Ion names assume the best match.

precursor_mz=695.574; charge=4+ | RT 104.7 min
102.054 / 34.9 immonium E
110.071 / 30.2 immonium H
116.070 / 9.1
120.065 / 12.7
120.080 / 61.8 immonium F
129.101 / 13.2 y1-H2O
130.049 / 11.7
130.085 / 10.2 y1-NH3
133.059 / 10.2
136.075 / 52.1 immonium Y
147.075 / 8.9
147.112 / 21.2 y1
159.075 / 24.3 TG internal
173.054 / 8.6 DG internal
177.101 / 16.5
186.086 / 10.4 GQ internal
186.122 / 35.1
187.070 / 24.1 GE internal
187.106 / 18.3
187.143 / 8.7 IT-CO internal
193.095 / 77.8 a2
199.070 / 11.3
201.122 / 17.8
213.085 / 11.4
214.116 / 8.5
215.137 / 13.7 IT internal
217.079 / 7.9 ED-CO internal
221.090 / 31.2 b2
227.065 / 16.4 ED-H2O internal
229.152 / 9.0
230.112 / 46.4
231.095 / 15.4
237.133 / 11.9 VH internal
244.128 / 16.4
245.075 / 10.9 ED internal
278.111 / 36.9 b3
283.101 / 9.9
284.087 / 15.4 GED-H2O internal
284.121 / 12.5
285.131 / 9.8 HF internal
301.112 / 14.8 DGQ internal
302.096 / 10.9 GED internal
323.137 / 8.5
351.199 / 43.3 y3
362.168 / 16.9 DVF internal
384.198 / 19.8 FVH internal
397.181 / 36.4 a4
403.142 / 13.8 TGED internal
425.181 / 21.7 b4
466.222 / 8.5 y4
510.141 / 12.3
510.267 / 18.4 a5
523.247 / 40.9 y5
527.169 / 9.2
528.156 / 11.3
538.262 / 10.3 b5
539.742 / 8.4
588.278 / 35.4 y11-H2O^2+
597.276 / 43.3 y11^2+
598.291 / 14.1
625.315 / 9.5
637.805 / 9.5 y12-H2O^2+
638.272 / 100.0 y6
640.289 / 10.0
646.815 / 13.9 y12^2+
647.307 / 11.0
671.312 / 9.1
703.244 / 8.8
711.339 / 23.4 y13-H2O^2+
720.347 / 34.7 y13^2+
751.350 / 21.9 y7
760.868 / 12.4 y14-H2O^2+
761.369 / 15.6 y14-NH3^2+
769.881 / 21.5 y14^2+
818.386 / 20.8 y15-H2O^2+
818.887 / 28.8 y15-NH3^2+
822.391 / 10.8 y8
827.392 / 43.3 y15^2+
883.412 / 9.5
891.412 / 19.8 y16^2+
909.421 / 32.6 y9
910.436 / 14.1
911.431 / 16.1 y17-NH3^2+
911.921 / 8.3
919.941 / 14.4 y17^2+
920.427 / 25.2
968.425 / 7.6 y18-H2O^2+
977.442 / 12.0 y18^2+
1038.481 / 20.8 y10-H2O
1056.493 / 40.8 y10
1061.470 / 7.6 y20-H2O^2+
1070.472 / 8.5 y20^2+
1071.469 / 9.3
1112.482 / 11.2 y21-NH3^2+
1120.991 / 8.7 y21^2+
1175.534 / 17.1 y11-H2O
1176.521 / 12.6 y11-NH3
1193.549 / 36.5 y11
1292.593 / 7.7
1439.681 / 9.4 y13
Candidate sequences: {"GYGFITGEDGQDVFVHFSAIN[Deamidated]GDGFK via the M+1 peak": "90%"}
Elemental formula: C127H176N30O41
Theoretical neutral mass: 2777.2609 Da
Explained intensity: 76%
Protein: Cold-shock protein (GXM18_07700, A0ABX6J5K1)
Species: Blautia producta
Order not shown by the fragments: G1-Y2, G7-E8, G24-F25

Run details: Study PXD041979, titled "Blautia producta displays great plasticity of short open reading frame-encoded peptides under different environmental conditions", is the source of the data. Species of origin: Blautia producta ATCC 27340 = DSM 2950. Conditions of this sample: strain: DSM 2950; genome: CP039126; material: cells; time: exponential phase; medium: YCFA; extract: low-molecular-weight fraction, basic depletion (ACN/TEAB). The proteins underwent trypsin digestion. MS2 fragmentation method: HCD.